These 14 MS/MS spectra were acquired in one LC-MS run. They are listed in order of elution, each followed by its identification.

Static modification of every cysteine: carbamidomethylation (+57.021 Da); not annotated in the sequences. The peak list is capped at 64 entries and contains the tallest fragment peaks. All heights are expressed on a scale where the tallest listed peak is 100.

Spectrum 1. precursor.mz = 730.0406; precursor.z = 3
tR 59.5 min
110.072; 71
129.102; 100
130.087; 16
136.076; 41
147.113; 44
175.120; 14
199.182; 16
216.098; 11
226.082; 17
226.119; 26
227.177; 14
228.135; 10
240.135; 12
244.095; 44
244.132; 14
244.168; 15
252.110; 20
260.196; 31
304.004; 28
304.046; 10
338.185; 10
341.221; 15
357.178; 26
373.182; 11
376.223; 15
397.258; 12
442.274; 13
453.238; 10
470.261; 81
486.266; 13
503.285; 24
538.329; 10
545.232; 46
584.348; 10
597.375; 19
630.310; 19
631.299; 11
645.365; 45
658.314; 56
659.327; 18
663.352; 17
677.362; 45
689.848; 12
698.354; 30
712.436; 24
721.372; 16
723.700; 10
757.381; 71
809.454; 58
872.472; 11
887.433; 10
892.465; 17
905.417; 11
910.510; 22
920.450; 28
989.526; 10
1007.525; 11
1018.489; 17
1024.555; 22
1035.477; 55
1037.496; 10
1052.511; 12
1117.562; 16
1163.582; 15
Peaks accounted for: 147.113: y1+ +K, 260.196: y2+ +L, 397.258: y3+ +H, 597.375: y5+ +LS, 809.454: y7+ +PD, 910.510: y8+ +T, 1024.555: y9+ +N, 373.182: b3+ +RSE, 545.232: b5+ +GD, 658.314: b6+ +I, 757.381: b7+ +V, 920.450: b8+ +Y, 1035.477: b9+ +D, 1163.582: b10+ +K, 129.102: y1-H2O+, 130.087: y1-NH3+, 1007.525: y9-NH3+, 630.310: b11-H2O++, 887.433: b16-NH3++, 723.700: precursor-H2O+++, 216.098: NT internal, 244.132: DK internal, 338.185: LSH internal, 376.223: IVY internal, 663.352: PDLSHL internal, 110.072: immonium H, 136.076: immonium Y
Candidate: RSEGDIVYDKNTPDLSHLK as its M+1 isotope - very high
Precursor neutral mass: 2187.100 Da (M+1 peak); Order not fixed by the main ion series: R1-E3, G4-D5, P13-D14, L15-S16

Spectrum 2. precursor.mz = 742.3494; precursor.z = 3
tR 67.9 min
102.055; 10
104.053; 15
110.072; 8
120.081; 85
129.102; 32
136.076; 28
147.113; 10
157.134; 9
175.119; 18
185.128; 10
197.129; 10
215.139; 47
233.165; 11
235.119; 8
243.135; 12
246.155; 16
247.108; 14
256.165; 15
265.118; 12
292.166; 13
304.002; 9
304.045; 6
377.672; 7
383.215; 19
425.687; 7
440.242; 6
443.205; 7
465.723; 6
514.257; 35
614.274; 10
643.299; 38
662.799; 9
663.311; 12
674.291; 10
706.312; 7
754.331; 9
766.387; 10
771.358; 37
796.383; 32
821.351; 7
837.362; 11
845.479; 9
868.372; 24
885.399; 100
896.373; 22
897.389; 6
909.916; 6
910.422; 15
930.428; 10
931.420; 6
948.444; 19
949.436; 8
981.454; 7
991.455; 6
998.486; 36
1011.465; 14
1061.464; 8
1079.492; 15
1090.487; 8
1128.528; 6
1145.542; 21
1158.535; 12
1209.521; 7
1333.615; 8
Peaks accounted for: 175.119: y1+ +R, 246.155: y2+ +A, 383.215: y3+ +H, 514.257: y4+ +M, 643.299: y5+ +E, 771.358: y6+ +Q, 885.399: y7+ +N, 443.205: y7++, 998.486: y8+ +I, 1145.542: y9+ +F, 1333.615: y11+ +GM, 909.916: y15++, 991.455: y16++ +Y, 243.135: b2+ +EI, 948.444: b8+, 1079.492: b9+ +M, 754.331: y6-NH3+, 377.672: y6-NH3++, 868.372: y7-NH3+, 981.454: y8-NH3+, 1128.528: y9-NH3+, 837.362: y14-NH3++, 930.428: b8-H2O+, 931.420: b8-NH3+, 465.723: b8-H2O++, 1061.464: b9-H2O+, 1209.521: b10-NH3+, 102.055: a1+, 215.139: a2+, 292.166: YK internal, 104.053: immonium M, 110.072: immonium H, 120.081: immonium F, 136.076: immonium Y, 910.422: y15++ iso1
Candidate: EIYKNNEGMFINQEMHAR as its M+1 isotope - very high
Precursor neutral mass: 2224.026 Da (M+1 peak); Order not fixed by the main ion series: E1-I2, K4-E7

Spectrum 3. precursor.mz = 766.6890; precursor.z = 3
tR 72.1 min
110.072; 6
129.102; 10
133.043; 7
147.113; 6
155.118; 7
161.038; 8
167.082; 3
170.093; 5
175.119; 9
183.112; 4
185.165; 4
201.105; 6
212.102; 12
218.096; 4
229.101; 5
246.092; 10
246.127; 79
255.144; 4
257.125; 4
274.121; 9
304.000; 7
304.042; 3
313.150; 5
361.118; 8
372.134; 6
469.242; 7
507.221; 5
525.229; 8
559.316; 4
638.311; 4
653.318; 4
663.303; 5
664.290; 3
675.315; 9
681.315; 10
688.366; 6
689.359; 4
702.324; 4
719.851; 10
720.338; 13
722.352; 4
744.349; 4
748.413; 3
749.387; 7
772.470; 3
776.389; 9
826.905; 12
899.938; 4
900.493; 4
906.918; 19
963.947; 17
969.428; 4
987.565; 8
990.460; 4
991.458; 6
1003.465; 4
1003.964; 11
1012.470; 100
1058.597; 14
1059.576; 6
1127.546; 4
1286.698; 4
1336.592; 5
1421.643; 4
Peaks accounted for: 175.119: y1+ +R, 559.316: y5+, 688.366: y6+ +E, 638.311: y11++, 719.851: y12++ +Y, 776.389: y13++ +I, 826.905: y14++ +T, 906.918: y15++ +C, 963.947: y16++ +N, 1012.470: y17++ +P, 675.315: y17+++, 274.121: b2+ +CI, 255.144: y2-NH3+, 1127.546: y10-NH3+, 1421.643: y12-NH3+, 1003.465: y17-H2O++, 1003.964: y17-NH3++, 133.043: a1+, 246.127: a2+, 212.102: PN internal, 372.134: PNC internal
Candidate: CIPNCTIYMANRDEVTSPR as its M+1 isotope - very high
Precursor neutral mass: 2297.045 Da (M+1 peak); Order not fixed by the main ion series: C1-I2, M9-D13, V15-P18

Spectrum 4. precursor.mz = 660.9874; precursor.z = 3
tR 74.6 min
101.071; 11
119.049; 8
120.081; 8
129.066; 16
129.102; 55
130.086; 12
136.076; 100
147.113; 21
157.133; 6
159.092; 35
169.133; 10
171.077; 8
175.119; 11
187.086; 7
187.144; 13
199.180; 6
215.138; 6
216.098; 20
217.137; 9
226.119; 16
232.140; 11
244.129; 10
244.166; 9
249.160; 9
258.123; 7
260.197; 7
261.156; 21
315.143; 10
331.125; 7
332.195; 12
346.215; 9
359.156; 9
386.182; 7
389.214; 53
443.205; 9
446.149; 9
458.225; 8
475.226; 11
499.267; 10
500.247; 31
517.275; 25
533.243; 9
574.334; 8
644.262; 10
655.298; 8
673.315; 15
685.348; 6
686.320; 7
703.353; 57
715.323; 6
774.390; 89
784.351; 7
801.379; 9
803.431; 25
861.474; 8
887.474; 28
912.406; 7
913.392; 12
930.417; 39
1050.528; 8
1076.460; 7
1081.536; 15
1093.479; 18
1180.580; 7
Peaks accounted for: 147.113: y1+ +K, 261.156: y2+ +N, 332.195: y3+ +A, 389.214: y4+ +G, 517.275: y5+ +Q, 703.353: y6+ +W, 774.390: y7+ +A, 887.474: y8+ +I, 1050.528: y9+ +Y, 216.098: b2+ +TN, 331.125: b3+ +D, 446.149: b4+ +D, 673.315: b6+ +KV, 801.379: b7+ +Q, 930.417: b8+ +E, 1093.479: b9+ +Y, 129.102: y1-H2O+, 130.086: y1-NH3+, 244.129: y2-NH3+, 500.247: y5-NH3+, 686.320: y6-NH3+, 784.351: b7-NH3+, 912.406: b8-H2O+, 913.392: b8-NH3+, 1076.460: b9-NH3+, 129.066: GA internal, 258.123: AW internal, 315.143: WQ internal, 359.156: DDK internal, 386.182: AWQ internal, 443.205: AWQG internal, 458.225: DDKV internal, 499.267: IAWQ internal, 101.071: immonium Q, 136.076: immonium Y, 159.092: immonium W
Candidate: TNDDKVQEYIAWQGANK as its M+1 isotope - very high
Precursor neutral mass: 1979.940 Da (M+1 peak); Order not fixed by the main ion series: T1-N2, K5-V6

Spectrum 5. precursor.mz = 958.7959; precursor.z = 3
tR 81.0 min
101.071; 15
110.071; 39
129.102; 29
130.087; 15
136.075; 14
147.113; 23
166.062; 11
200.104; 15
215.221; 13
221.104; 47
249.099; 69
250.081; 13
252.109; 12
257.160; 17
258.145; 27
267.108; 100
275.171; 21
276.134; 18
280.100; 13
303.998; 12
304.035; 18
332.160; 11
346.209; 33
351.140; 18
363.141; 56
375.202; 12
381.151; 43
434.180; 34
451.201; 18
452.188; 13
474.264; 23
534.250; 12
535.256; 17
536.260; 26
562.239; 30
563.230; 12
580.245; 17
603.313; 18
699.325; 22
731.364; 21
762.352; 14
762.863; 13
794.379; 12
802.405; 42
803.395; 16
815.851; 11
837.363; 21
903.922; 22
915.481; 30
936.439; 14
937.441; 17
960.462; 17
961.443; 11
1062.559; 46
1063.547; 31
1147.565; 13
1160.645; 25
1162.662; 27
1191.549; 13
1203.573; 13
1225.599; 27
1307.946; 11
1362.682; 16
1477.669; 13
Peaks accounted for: 147.113: y1+ +K, 275.171: y2+ +Q, 346.209: y3+ +A, 474.264: y4+ +Q, 603.313: y5+ +E, 731.364: y6+ +Q, 802.405: y7+ +A, 915.481: y8+ +I, 1062.559: y9+ +F, 1225.599: y10+ +Y, 1362.682: y11+ +H, 903.922: y15++, 960.462: y16++ +I, 1147.565: y19++ +FQV, 267.108: b2+ +EH, 381.151: b3+ +N, 452.188: b4+ +A, 580.245: b5+ +Q, 699.325: b12++, 129.102: y1-H2O+, 130.087: y1-NH3+, 257.160: y2-H2O+, 258.145: y2-NH3+, 249.099: b2-H2O+, 363.141: b3-H2O+, 434.180: b4-H2O+, 562.239: b5-H2O+, 563.230: b5-NH3+, 837.363: b7-H2O+, 936.439: b8-H2O+, 1191.549: b20-H2O++, 200.104: AQ internal, 252.109: HN internal, 276.134: QF internal, 375.202: FQV internal, 451.201: HNAQ internal, 101.071: immonium Q, 110.071: immonium H, 136.075: immonium Y, 937.441: b8-H2O+ iso1
Candidate: EHNAQFQVITNDNHYFIAQEQAQK as its M+1 isotope - very high
Precursor neutral mass: 2873.366 Da (M+1 peak); Order not fixed by the main ion series: E1-H2, F6-V8, T10-D12

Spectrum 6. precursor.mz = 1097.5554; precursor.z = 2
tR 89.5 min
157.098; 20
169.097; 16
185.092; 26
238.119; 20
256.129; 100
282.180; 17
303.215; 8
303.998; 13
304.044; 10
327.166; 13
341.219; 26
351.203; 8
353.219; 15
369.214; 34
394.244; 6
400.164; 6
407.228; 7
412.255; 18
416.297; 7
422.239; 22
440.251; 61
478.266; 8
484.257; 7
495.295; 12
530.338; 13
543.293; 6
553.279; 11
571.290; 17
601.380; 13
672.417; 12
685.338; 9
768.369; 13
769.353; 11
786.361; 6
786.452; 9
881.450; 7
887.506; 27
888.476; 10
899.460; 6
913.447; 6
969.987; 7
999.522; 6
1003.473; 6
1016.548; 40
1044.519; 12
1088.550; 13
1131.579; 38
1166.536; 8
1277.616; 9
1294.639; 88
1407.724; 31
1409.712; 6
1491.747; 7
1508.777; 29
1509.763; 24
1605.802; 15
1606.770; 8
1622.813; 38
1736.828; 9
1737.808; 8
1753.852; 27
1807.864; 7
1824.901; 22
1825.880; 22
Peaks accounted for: 303.215: y2+ +RK, 416.297: y3+ +L, 530.338: y4+ +N, 601.380: y5+ +A, 672.417: y6+ +A, 786.452: y7+ +N, 887.506: y8+ +T, 1016.548: y9+ +E, 1131.579: y10+ +D, 1294.639: y11+ +Y, 1407.724: y12+ +I, 1508.777: y13+ +T, 1622.813: y14+ +N, 1753.852: y15+ +M, 1824.901: y16+ +A, 185.092: b2+ +SP, 256.129: b3+ +A, 369.214: b4+ +L, 440.251: b5+ +A, 571.290: b6+ +M, 685.338: b7+ +N, 899.460: b9+ +TI, 999.522: y9-NH3+, 1277.616: y11-NH3+, 1491.747: y13-NH3+, 1605.802: y14-NH3+, 1736.828: y15-NH3+, 1807.864: y16-NH3+, 238.119: b3-H2O+, 351.203: b4-H2O+, 422.239: b5-H2O+, 553.279: b6-H2O+, 768.369: b8-H2O+, 769.353: b8-NH3+, 881.450: b9-H2O+, 1044.519: b10-H2O+, 157.098: a2+, 341.219: a4+, 412.255: a5+, 543.293: a6+, 1088.550: precursor-NH3++, 169.097: PA internal, 282.180: PAL internal, 353.219: PALA internal, 484.257: PALAM internal
Candidate: SPALAMNTIYDETNAANLRK as its M+1 isotope - very high
Precursor neutral mass: 2193.096 Da (M+1 peak); Order not fixed by the main ion series: S1-P2, R19-K20

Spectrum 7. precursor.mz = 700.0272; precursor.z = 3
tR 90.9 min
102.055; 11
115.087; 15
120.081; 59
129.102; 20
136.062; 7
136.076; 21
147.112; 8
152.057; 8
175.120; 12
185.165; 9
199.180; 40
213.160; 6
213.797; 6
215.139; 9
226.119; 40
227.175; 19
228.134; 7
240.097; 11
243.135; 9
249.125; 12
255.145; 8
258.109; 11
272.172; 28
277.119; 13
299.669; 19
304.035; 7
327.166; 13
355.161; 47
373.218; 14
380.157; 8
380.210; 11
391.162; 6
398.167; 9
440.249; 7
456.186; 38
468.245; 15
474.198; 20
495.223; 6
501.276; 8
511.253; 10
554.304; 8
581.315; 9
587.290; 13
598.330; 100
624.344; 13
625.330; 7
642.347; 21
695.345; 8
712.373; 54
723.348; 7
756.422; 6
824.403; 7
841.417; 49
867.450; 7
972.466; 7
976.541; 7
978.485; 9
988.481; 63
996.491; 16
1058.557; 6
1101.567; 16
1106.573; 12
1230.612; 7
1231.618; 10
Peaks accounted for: 175.120: y1+ +R, 272.172: y2+ +P, 373.218: y3+ +T, 501.276: y4+ +Q, 598.330: y5+ +P, 299.669: y5++, 712.373: y6+ +N, 841.417: y7+ +E, 988.481: y8+ +F, 1101.567: y9+ +I, 1230.612: y10+ +E, 227.175: b2+ +II, 642.347: b6+, 867.450: b8+ +PQ, 996.491: b9+ +E, 255.145: y2-NH3+, 695.345: y6-NH3+, 978.485: b9-H2O+, 199.180: a2+, 215.139: IE-CO internal, 226.119: PQ internal, 240.097: EQ-H2O internal, 243.135: IE internal, 249.125: FE-CO internal, 258.109: EQ internal, 277.119: FE internal, 327.166: TPQ internal, 355.161: PQE internal, 391.162: FEN internal, 468.245: PQEI internal, 102.055: immonium E, 120.081: immonium F, 1231.618: y10+ iso1
Candidate: IIEQGTPQEIFENPQTPR as its M+1 isotope - very high
Precursor neutral mass: 2097.060 Da (M+1 peak); Order not fixed by the main ion series: E3-T6, P7-Q8

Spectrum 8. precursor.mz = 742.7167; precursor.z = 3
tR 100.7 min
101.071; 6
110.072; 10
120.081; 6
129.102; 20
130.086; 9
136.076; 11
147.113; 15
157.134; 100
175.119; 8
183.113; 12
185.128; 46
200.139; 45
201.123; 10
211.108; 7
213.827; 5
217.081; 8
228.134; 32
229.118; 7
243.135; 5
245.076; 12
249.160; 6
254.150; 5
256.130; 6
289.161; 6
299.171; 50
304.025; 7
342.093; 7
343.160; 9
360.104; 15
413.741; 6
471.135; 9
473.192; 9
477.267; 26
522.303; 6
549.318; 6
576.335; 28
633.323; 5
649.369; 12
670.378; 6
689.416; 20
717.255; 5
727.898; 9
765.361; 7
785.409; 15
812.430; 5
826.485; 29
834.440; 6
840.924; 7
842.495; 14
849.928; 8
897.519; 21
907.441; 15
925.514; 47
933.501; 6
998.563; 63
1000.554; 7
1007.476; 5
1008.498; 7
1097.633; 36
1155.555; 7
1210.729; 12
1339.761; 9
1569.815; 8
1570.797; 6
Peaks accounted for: 147.113: y1+ +K, 477.267: y5+, 576.335: y6+ +V, 689.416: y7+ +I, 826.485: y8+ +H, 413.741: y8++, 897.519: y9+ +A, 998.563: y10+ +T, 1097.633: y11+ +V, 549.318: y11++, 1210.729: y12+ +L, 1339.761: y13+ +E, 670.378: y13++, 727.898: y14++ +D, 1569.815: y15+ +N[Deamidated], 785.409: y15++, 849.928: y16++ +E, 907.441: y17++ +D, 185.128: b2+ +AI, 299.171: b3+ +N, 129.102: y1-H2O+, 130.086: y1-NH3+, 840.924: y16-H2O++, 157.134: a2+, 183.113: VT-H2O internal, 200.139: IN-CO internal, 201.123: VT internal, 217.081: DE-CO internal, 228.134: IN internal, 229.118: LD internal, 243.135: EL internal, 245.076: DE internal, 342.093: DEN[Deamidated]-H2O internal, 343.160: NLD internal, 360.104: DEN[Deamidated] internal, 110.072: immonium H
Candidate: AINLDEN[Deamidated]DELVTAHIVGSSVK as its M+1 isotope - high
Precursor neutral mass: 2225.128 Da (M+1 peak); Order not fixed by the main ion series: A1-I2, G17-V20

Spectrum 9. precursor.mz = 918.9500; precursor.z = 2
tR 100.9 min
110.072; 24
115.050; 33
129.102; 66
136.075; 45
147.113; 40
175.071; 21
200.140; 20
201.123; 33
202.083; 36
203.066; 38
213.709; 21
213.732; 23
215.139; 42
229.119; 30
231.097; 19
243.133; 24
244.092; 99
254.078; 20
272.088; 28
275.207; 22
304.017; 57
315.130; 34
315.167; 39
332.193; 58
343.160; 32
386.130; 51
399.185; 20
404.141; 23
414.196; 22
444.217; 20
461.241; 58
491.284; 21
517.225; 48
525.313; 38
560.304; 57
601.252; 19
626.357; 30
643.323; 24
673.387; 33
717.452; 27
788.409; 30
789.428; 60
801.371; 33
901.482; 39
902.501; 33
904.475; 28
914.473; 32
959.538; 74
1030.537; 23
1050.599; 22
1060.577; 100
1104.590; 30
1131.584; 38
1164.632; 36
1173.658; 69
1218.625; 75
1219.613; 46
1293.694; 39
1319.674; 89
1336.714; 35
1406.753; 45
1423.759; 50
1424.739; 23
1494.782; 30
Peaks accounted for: 147.113: y1+ +K, 332.193: y3+ +NA, 461.241: y4+ +E, 560.304: y5+ +V, 673.387: y6+ +I, 788.409: y7+ +D, 1030.537: y9+ +EL, 1131.584: y10+ +T, 1218.625: y11+ +S, 1319.674: y12+ +T, 203.066: b2+ +DS, 404.141: b4+ +SN, 517.225: b5+ +L, 129.102: y1-H2O+, 200.140: y2-H2O+, 201.123: y2-NH3+, 315.167: y3-NH3+, 444.217: y4-NH3+, 272.088: b3-H2O+, 386.130: b4-H2O+, 601.252: b6-NH3+, 175.071: a2+, 315.130: ENA internal, 343.160: VEN internal, 414.196: VENA internal
Candidate: DSSNLTSTELDIVENAK as its M+1 isotope - very high
Precursor neutral mass: 1835.885 Da (M+1 peak); Order not fixed by the main ion series: D1-S2, S3-N4, E9-L10, N15-A16

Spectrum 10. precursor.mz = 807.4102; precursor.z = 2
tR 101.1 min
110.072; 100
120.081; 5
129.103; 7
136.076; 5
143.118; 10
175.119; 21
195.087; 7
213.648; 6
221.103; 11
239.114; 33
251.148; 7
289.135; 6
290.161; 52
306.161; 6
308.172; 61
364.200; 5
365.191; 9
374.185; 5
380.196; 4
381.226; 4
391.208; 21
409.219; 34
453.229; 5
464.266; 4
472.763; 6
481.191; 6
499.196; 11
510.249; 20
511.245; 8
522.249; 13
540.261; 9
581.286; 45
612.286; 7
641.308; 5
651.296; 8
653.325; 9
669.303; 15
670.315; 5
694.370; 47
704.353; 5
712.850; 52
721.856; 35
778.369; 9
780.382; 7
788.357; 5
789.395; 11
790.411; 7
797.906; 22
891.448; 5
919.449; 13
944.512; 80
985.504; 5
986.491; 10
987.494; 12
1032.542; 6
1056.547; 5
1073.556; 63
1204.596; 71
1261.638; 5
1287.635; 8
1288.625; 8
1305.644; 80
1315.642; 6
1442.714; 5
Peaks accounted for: 175.119: y1+ +R, 306.161: y2+ +M, 453.229: y3+ +F, 510.249: y4+ +G, 581.286: y5+ +A, 694.370: y6+ +I, 944.512: y8+ +HL, 472.763: y8++, 1073.556: y9+ +E, 1204.596: y10+ +M, 1305.644: y11+ +T, 653.325: y11++, 1442.714: y12+ +H, 721.856: y12++, 308.172: b3+ +GIH, 409.219: b4+ +T, 540.261: b5+ +M, 669.303: b6+ +E, 919.449: b8+ +HL, 289.135: y2-NH3+, 1287.635: y11-H2O+, 1288.625: y11-NH3+, 712.850: y12-H2O++, 290.161: b3-H2O+, 391.208: b4-H2O+, 522.249: b5-H2O+, 651.296: b6-H2O+, 788.357: b7-H2O+, 143.118: a2+, 381.226: a4+, 641.308: a6+, 891.448: a8+, 797.906: precursor-H2O++, 221.103: HT-H2O internal, 239.114: HT internal, 251.148: IH internal, 380.196: EHL internal, 499.196: HTME internal, 110.072: immonium H, 120.081: immonium F
Candidate: GIHTMEHLIAGFMR as its M+1 isotope - very high
Precursor neutral mass: 1612.806 Da (M+1 peak); Order not fixed by the main ion series: G1-I2, H7-L8

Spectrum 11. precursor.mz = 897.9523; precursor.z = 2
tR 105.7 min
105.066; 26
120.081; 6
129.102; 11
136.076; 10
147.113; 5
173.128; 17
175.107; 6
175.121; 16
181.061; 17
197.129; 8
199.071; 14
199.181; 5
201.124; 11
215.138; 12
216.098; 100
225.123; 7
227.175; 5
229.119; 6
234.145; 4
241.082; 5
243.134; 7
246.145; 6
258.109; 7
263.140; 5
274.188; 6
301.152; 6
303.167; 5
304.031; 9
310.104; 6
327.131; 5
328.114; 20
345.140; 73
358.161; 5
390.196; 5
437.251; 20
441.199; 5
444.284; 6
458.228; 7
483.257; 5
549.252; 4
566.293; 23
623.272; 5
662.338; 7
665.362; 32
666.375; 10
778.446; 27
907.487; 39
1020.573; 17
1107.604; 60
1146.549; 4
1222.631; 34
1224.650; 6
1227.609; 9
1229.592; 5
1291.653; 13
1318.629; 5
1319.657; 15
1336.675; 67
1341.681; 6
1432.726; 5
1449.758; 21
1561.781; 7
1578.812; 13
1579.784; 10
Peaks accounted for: 175.121: y1+ +R, 274.188: y2+ +V, 437.251: y3+ +Y, 566.293: y4+ +E, 665.362: y5+ +V, 778.446: y6+ +I, 907.487: y7+ +E, 1020.573: y8+ +I, 1107.604: y9+ +S, 1222.631: y10+ +D, 1336.675: y11+ +N, 1449.758: y12+ +L, 1578.812: y13+ +E, 216.098: b2+ +SQ, 345.140: b3+ +E, 458.228: b4+ +L, 1319.657: y11-NH3+, 1432.726: y12-NH3+, 1561.781: y13-NH3+, 199.071: b2-NH3+, 327.131: b3-H2O+, 328.114: b3-NH3+, 441.199: b4-NH3+, 173.128: SI-CO internal, 201.124: SI internal, 215.138: EL-CO internal, 225.123: EL-H2O internal, 229.119: VE internal, 243.134: EL internal, 258.109: QE internal, 263.140: YV internal, 136.076: immonium Y
Candidate: SQELNDSIEIVEYVR as its M+1 isotope - very high
Precursor neutral mass: 1793.890 Da (M+1 peak); Order not fixed by the main ion series: S1-Q2

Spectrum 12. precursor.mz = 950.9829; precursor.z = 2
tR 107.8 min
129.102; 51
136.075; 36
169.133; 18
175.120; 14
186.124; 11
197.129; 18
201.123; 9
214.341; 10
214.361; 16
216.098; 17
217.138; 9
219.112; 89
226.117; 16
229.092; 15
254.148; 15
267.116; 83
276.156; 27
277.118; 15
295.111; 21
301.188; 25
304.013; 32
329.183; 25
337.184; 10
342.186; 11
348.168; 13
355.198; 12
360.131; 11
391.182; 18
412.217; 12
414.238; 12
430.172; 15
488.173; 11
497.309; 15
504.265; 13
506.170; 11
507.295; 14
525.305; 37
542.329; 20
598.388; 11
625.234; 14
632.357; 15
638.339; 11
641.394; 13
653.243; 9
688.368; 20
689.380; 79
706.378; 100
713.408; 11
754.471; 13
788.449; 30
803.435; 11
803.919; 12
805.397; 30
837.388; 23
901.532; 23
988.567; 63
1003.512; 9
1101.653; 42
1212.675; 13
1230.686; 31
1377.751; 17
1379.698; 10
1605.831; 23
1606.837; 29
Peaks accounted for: 276.156: y2+ +KE, 391.182: y3+ +D, 504.265: y4+ +L, 632.357: y5+ +K, 689.380: y6+ +G, 788.449: y7+ +V, 901.532: y8+ +L, 988.567: y9+ +S, 1101.653: y10+ +L, 1230.686: y11+ +E, 1377.751: y12+ +F, 1605.831: y15+ +GGN, 803.435: y15++, 295.111: b2+ +YM, 542.329: y10-H2O++, 1212.675: y11-H2O+, 506.170: b5-NH3+, 653.243: b6-NH3+, 267.116: a2+, 229.092: GGN internal, 360.131: MGGN internal, 136.075: immonium Y, 1606.837: y15+ iso1
Candidate: YMGGNFELSLVGKLDKE as its M+1 isotope - very high
Precursor neutral mass: 1899.951 Da (M+1 peak); Order not fixed by the main ion series: Y1-M2, G3-N5, K16-E17

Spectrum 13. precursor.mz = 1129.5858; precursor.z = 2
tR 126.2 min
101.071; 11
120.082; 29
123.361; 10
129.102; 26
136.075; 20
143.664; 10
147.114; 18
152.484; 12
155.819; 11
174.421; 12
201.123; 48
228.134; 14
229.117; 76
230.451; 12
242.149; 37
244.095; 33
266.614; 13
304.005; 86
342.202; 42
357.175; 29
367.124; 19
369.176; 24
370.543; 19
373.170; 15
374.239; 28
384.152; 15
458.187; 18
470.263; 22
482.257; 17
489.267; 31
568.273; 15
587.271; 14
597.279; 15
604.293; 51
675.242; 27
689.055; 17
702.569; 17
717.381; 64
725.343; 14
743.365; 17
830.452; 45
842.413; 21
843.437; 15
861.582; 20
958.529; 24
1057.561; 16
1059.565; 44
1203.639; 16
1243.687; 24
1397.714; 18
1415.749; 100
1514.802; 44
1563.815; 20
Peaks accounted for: 147.114: y1+ +K, 374.239: y3+ +NI, 489.267: y4+ +D, 604.293: y5+ +D, 717.381: y6+ +I, 830.452: y7+ +L, 958.529: y8+ +Q, 1059.565: y9+ +T, 1243.687: y11+ +IA, 1415.749: y13+ +GD, 1514.802: y14+ +V, 229.117: b2+ +N[Deamidated]L, 342.202: b3+ +L, 470.263: b4+ +Q, 743.365: b7+ +DSA, 842.413: b8+ +V, 129.102: y1-H2O+, 587.271: y5-NH3+, 1397.714: y13-H2O+, 725.343: b7-H2O+, 201.123: a2+, 228.134: NI internal, 242.149: LQ internal, 244.095: QD internal, 357.175: LQD internal, 373.170: DSAV internal, 458.187: IDDN internal, 101.071: immonium Q
Candidate: N[Deamidated]LLQDSAVGDIATQLIDDNIK as its M+1 isotope - high
Precursor neutral mass: 2257.157 Da (M+1 peak); Order not fixed by the main ion series: N1-L2, D5-A7, G9-D10, I11-A12, N19-I20

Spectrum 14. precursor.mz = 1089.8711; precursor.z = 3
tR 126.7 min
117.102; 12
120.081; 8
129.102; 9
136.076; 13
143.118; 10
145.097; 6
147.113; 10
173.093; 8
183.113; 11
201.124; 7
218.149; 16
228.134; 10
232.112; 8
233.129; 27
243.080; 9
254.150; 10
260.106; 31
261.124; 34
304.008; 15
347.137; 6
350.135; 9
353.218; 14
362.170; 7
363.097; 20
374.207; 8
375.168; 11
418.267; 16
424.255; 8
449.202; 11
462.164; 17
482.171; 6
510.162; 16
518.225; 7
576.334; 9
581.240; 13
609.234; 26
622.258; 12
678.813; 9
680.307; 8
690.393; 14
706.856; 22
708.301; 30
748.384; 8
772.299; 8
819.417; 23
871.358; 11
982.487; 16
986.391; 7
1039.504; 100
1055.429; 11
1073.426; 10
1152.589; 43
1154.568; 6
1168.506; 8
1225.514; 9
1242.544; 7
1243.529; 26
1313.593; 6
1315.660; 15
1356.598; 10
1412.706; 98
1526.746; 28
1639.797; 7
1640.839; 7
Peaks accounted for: 147.113: y1+ +K, 218.149: y2+ +A, 418.267: y4+ +SI, 576.334: y6+ +SA, 819.417: y8+ +EN, 982.487: y9+ +Y, 1039.504: y10+ +G, 1152.589: y11+ +I, 1315.660: y12+ +Y, 1412.706: y13+ +P, 706.856: y13++, 1526.746: y14+ +N, 260.106: b2+ +VC, 347.137: b3+ +S, 462.164: b4+ +D, 609.234: b5+ +F, 708.301: b6+ +V, 871.358: b7+ +Y, 986.391: b8+ +N[Deamidated], 1073.426: b9+ +S, 1243.529: b11+ +IG, 129.102: y1-H2O+, 201.124: y2-NH3+, 1168.506: b10-H2O+, 1225.514: b11-H2O+, 232.112: a2+, 581.240: a5+, 680.307: a6+, 145.097: TA-CO internal, 173.093: TA internal, 228.134: LN internal, 233.129: PY-CO internal, 261.124: PY internal, 350.135: SDF internal, 362.170: DFV internal, 363.097: CSD internal, 374.207: PYI internal, 375.168: NPY internal, 449.202: SDFV internal, 510.162: CSDF internal, 120.081: immonium F, 136.076: immonium Y
Candidate: VCSDFVYN[Deamidated]SIGIVTALNPYIGYENSASIAK as its M+1 isotope - high
Precursor neutral mass: 3266.591 Da (M+1 peak); Order not fixed by the main ion series: V1-C2, I10-G11, I12-L16, E23-N24, S25-A26, S27-I28

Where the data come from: Biological source: Helicobacter cinaedi CCUG 18818 = ATCC BAA-847. Recorded for this sample: strain: ATCC BAA-847. The protease here was trypsin. Instrument of acquisition: Q Exactive HF.